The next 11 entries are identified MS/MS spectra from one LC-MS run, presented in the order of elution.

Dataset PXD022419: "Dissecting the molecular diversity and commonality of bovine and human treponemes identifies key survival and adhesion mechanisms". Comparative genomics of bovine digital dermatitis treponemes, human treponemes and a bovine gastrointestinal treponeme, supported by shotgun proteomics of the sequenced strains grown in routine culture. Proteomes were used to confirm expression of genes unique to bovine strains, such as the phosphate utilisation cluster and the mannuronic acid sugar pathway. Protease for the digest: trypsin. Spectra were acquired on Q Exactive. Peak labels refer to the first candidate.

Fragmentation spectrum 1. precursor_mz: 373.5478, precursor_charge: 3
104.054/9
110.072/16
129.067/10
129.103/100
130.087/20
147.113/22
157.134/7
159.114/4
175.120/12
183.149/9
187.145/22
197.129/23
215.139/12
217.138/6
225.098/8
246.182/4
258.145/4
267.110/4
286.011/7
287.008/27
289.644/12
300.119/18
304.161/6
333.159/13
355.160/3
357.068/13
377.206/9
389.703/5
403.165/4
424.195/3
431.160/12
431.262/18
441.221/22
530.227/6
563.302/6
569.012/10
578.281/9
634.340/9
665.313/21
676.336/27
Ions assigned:
ion	m/z
y1	147.113
y2	246.182
y6	676.336
y1-H2O	129.103
y1-NH3	130.087
imm M	104.054
Potential peptides: {"KVSKPSDMVK": "90%"}
Modified residues: none; Theoretical neutral mass: 1117.6165 Da; Error: +4.5 ppm

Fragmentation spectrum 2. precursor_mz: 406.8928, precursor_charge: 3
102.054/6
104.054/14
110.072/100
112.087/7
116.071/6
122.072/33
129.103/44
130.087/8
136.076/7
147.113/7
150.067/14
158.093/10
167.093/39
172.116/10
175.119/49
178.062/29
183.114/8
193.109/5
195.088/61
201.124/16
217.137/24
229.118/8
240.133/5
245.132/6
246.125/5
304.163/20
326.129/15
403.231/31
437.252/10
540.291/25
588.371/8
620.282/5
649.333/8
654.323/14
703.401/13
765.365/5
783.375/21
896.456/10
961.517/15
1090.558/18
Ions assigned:
ion	m/z
y1	175.119
y3	437.252
y5	649.333
y8	961.517
y9	1090.558
y1-NH3	158.093
b2-H2O	240.133
imm E	102.054
imm R-NH3	112.087
imm Y	136.076
Potential peptides: {"KEVGRPDYVR": "99%"}
Modified residues: none; Theoretical neutral mass: 1217.6517 Da; Error: +4.0 ppm

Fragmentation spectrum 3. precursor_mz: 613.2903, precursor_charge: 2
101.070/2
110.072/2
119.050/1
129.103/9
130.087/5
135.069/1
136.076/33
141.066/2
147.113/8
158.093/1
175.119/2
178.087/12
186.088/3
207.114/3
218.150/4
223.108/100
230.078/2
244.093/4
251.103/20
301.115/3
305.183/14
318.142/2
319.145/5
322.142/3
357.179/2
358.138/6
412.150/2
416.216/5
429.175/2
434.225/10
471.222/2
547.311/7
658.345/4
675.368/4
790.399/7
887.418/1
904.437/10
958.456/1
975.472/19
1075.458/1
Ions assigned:
ion	m/z
y1	147.113
y2	218.150
y3	305.183
y4	434.225
y5	547.311
y6	675.368
y7	790.399
y8	904.437
y9	975.472
b2	251.103
b3	322.142
y1-H2O	129.103
y1-NH3	130.087
y4-H2O	416.216
y6-NH3	658.345
y8-NH3	887.418
y9-NH3	958.456
a2	223.108
int. AN-CO	158.093
int. AN	186.088
int. ND	230.078
int. DQ	244.093
int. AND	301.115
int. DQL	357.179
int. NDQ	358.138
int. ANDQ	429.175
int. NDQL	471.222
imm Q	101.070
imm Y	136.076
Potential peptides: {"SYANDQLESAK": "99%"}
Modified residues: none; Theoretical neutral mass: 1224.5622 Da; Error: +3.1 ppm

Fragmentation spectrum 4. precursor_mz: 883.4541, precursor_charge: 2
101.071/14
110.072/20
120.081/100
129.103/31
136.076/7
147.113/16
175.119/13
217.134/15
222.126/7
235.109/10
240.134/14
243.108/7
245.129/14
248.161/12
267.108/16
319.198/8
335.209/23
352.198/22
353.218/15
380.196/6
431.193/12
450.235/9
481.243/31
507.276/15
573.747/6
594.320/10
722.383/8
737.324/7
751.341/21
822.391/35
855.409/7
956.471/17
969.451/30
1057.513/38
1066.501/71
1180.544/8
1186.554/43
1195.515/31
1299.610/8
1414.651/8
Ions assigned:
ion	m/z
y1	175.119
y7	855.409
y8	956.471
y9	1057.513
y10	1186.554
b2	240.134
b3	353.218
b2-H2O	222.126
b3-H2O	335.209
b4-NH3	450.235
imm Q	101.071
imm Y	136.076
Potential peptides: {"(-17.03)-QKLNLETTSELYSTR": "99%"}
Modified residues: cyclisation to pyroglutamate on the N-terminus; Theoretical neutral mass: 1764.8894 Da; Error: +2.4 ppm
Likely interfering peptide: TIHELQNDEDFQNPFADESTATK [z=3] - y1 147.113, y2 248.161, y3 319.198, b3 352.198, b4 481.243, y5 507.276, b5 594.320, b6 722.383, y7 751.341, y9 969.451, y10 1066.501, y11 1180.544, b10 1195.515

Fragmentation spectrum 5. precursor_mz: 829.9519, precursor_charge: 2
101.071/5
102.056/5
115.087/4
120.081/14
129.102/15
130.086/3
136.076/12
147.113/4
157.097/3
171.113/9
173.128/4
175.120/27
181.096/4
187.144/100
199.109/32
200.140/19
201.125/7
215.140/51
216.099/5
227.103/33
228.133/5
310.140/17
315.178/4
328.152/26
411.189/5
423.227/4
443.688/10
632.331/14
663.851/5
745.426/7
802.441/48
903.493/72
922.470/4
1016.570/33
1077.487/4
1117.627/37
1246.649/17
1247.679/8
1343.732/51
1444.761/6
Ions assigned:
ion	m/z
y1	175.120
y5	632.331
y6	745.426
y7	802.441
y8	903.493
y9	1016.570
y10	1117.627
y11	1246.649
y12	1343.732
y13	1444.761
b2	215.140
y12-NH3++	663.851
a2	187.144
int. GL	171.113
int. TP-H2O	181.096
int. TP	199.109
int. LN-CO	200.140
int. NT	216.099
int. PE	227.103
int. LN	228.133
int. TPE-H2O	310.140
int. TPE	328.152
imm E	102.056
Potential peptides: {"TITPETLTGLNTLER": "99%"}
Modified residues: none; Theoretical neutral mass: 1657.8887 Da; Error: +0.4 ppm

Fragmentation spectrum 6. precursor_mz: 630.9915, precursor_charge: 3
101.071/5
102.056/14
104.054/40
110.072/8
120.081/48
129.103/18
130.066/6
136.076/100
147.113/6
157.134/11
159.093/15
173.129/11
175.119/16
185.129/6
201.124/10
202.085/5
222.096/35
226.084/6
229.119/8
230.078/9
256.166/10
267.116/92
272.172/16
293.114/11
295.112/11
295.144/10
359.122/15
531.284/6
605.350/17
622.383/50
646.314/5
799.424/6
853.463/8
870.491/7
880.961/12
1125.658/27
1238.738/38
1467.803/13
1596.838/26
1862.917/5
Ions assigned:
ion	m/z
y1	175.119
y2	272.172
y5	622.383
y7	870.491
y10	1125.658
y11	1238.738
y13	1467.803
y14	1596.838
b2	295.112
y5-NH3	605.350
y7-NH3	853.463
a2	267.116
int. IA-CO	157.134
int. IA	185.129
int. DI-CO	201.124
int. DI	229.119
int. ND	230.078
int. IAA	256.166
int. YE	293.114
int. END	359.122
imm E	102.056
imm M	104.054
imm F	120.081
imm Y	136.076
Potential peptides: {"MYENDIAALFTPPRPR": "99%"}
Modified residues: none; Theoretical neutral mass: 1889.9458 Da; Error: +3.6 ppm

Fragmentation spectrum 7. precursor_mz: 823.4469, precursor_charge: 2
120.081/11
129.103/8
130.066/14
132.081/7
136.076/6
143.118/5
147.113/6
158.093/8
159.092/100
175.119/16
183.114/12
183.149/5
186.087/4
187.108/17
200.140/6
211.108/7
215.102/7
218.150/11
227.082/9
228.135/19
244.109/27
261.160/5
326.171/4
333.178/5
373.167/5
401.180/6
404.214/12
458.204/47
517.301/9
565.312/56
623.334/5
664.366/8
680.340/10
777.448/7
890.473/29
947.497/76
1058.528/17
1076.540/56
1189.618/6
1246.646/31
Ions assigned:
ion	m/z
y1	147.113
y2	218.150
y3	333.178
y4	404.214
y5	517.301
y6	664.366
y7	777.448
b2	228.135
y1-H2O	129.103
b2-NH3	211.108
a2	200.140
imm F	120.081
Potential peptides: {"LNAGDGDLLLFIADAK": "90%"}
Modified residues: none; Theoretical neutral mass: 1644.8723 Da; Error: +4.2 ppm

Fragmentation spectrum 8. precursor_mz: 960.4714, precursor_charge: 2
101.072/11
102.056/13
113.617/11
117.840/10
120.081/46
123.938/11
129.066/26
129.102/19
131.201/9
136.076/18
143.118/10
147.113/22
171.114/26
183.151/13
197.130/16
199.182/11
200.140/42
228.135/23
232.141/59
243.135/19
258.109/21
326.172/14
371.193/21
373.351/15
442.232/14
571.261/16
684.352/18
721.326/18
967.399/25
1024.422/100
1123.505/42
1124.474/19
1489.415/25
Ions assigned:
ion	m/z
y2	232.141
y8	967.399
y9	1024.422
y10	1123.505
b2	129.066
b3	258.109
b4	371.193
b7	684.352
a2	101.072
int. EI	243.135
imm E	102.056
imm F	120.081
Potential peptides: {"GAEILAELVGFAQNC(+57.02)DGR": "90%"}
Modified residues: carbamidomethylation on C15; Theoretical neutral mass: 1918.9207 Da; Error: +3.9 ppm

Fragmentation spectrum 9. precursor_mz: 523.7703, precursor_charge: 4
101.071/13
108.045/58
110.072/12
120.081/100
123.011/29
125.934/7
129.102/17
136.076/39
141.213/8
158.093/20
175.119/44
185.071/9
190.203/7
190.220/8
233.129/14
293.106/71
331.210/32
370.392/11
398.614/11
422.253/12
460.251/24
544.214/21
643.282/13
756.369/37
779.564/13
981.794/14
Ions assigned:
ion	m/z
y1	175.119
y3	331.210
y4	460.251
b5	544.214
b6	643.282
b7	756.369
y1-NH3	158.093
imm Q	101.071
imm H	110.072
imm F	120.081
imm Y	136.076
Potential peptides: {"DGSHFVLPYQLFDIEGVR": "90%"}
Modified residues: none; Theoretical neutral mass: 2091.0425 Da; Error: +4.6 ppm

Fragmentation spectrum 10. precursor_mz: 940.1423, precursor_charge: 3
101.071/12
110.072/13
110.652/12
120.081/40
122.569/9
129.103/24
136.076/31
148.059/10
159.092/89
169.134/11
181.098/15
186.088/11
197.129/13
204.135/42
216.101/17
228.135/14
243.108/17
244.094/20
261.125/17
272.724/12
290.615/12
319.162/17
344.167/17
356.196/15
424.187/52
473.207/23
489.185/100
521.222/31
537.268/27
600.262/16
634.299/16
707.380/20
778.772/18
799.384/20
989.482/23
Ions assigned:
ion	m/z
y2	204.135
y3	319.162
y5	521.222
y6	634.299
y10	989.482
b2	261.125
b3	424.187
y1-H2O	129.103
int. LGG	228.135
int. GGQ	243.108
int. VPM(+15.99)	344.167
int. QLGG	356.196
int. PM(+15.99)VE	473.207
int. PYYL	537.268
int. PYYLVA	707.380
imm Q	101.071
imm F	120.081
imm Y	136.076
Potential peptides: {"YPYYLVAFVPM(+15.99)VEQLGGQLISDDGK": "90%"}
Modified residues: oxidation on M11; Theoretical neutral mass: 2817.3935 Da; Error: +4.1 ppm

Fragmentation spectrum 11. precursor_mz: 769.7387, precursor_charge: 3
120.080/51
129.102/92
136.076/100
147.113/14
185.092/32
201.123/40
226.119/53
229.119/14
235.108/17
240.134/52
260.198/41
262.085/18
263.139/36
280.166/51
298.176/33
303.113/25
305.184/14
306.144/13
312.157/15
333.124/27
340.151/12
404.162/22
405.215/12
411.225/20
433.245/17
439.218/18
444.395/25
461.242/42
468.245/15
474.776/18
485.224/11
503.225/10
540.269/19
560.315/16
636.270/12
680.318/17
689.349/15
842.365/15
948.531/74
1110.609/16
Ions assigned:
ion	m/z
y2	260.198
y8	948.531
y8++	474.776
b3	340.151
b4	439.218
b5	540.269
b8	842.365
a3	312.157
a4	411.225
int. LPS-H2O	280.166
int. LPS	298.176
int. C(+57.02)AA	303.113
int. YAA	306.144
int. TC(+57.02)A	333.124
int. TC(+57.02)AA	404.162
int. AAVY	405.215
int. PSIY	461.242
int. PSIYVE	689.349
imm Y	136.076
Potential peptides: {"(-17.03)-QDLVTC(+57.02)AAVYAALPSIYVEKL": "90%"}
Modified residues: cyclisation to pyroglutamate on the N-terminus and carbamidomethylation on C6; Theoretical neutral mass: 2306.1868 Da; Error: +3.2 ppm